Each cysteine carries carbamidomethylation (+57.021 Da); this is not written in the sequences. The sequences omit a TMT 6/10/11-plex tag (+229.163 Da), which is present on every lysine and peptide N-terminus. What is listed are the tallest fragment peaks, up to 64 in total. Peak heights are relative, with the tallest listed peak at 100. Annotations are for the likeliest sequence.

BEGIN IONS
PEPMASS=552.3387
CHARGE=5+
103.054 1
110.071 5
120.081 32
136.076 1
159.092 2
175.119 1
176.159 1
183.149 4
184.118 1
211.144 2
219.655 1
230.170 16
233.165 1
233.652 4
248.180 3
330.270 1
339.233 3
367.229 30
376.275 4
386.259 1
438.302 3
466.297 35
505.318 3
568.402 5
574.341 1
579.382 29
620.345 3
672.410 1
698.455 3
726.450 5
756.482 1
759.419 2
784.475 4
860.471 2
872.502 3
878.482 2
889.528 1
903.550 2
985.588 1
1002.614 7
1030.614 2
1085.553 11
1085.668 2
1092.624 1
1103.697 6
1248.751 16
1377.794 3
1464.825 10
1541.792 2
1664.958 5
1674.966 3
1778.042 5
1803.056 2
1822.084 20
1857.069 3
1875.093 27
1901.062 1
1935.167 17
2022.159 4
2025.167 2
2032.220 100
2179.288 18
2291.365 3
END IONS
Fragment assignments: 376.275 y(1) +K; 505.318 y(2) +E; 620.345 y(3) +D; 889.528 y(5) +LR; 1002.614 y(6) +I; 1248.751 y(8) +FV; 1377.794 y(9) +E; 1464.825 y(10) +S; 1822.084 y(11) +K; 1935.167 y(12) +L; 2032.220 y(13) +P; 2179.288 y(14) +F; 367.229 b(1) +H; 184.118 b(1)++; 466.297 b(2) +V; 233.652 b(2)++; 579.382 b(3) +L; 726.450 b(4) +F; 759.419 y(4)-NH3; 872.502 y(5)-NH3; 985.588 y(6)-NH3; 339.233 a(1); 438.302 a(2); 698.455 a(4); 183.149 internal PL-CO; 211.144 internal PL; 568.402 internal PLK; 574.341 internal KSE; 784.475 internal PLKSE; 110.071 immonium H; 120.081 immonium F; 230.170 cleaved tag
Peptide: HVLFPLKSEFVILRDEK, 99%
Modified residues: only the fixed ones
Chemical formula: C122[13C]12H216N27[15N]3O31
Precursor mass error: +0.4 ppm
Explained intensity: 79%
Cleavages seen: 14 of 16
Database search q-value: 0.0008
From protein: Tyrosine--tRNA ligase, cytoplasmic (YARS1, P54577)
Measured neutral mass: 2756.657 Da
Residues the ladder does not order: F10-V11, L13-R14

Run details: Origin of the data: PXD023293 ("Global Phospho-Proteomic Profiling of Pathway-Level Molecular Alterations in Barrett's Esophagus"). The specimen is from Homo sapiens. The sample was digested using trypsin. The spectra were recorded on Q Exactive HF-X. Peaks come from MaxQuant's processed lists, in which most multiply charged fragments are given as 1+.